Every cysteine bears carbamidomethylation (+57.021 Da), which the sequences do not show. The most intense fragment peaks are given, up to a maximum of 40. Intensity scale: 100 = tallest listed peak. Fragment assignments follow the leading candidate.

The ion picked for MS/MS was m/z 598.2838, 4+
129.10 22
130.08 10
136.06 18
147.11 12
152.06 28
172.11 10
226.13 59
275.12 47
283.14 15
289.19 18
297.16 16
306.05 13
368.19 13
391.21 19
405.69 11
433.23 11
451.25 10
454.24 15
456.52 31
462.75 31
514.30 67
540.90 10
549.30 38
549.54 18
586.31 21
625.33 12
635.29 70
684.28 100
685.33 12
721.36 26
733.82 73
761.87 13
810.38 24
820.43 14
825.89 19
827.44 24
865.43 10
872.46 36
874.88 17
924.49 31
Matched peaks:
- y1, 147.11
- y3, 289.19
- y5, 514.30
- y8, 827.44
- y9, 924.49
- y9²⁺, 462.75
- y17²⁺, 872.46
- b11²⁺, 684.28
- b11³⁺, 456.52
- b12²⁺, 733.82
- b14³⁺, 540.90
- b15²⁺, 874.88
- y1-H2O, 129.10
- y1-NH3, 130.08
- y6-NH3, 625.33
- y9-NH3²⁺, 454.24
- b4-H3PO4²⁺, 275.12
- b11-H3PO4²⁺, 635.29
- b14-H3PO4²⁺, 761.87
- b15-H3PO4²⁺, 825.89
- internal PGQ, 283.14
- internal PQA, 297.16
- internal PQAA, 368.19
Proposed peptide: RRS(+79.97)S(+79.97)PSARPPDVPGQQPQAAK
Assignment confidence: 0.80
Next best: RRSS(+79.97)PS(+79.97)ARPPDVPGQQPQAAK (confidence 0.05)
Source protein: E3 ubiquitin-protein ligase ZFP91 (ZFP91, Q96JP5)
Protein's organism: Homo sapiens
Measured neutral mass: 2389.106 Da

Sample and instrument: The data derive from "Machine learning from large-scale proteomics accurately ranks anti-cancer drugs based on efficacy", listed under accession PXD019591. Sample origin: Homo sapiens. Recorded for this sample: material: cancer cell line. Proteolysis was carried out with trypsin. The data come from Q Exactive Plus.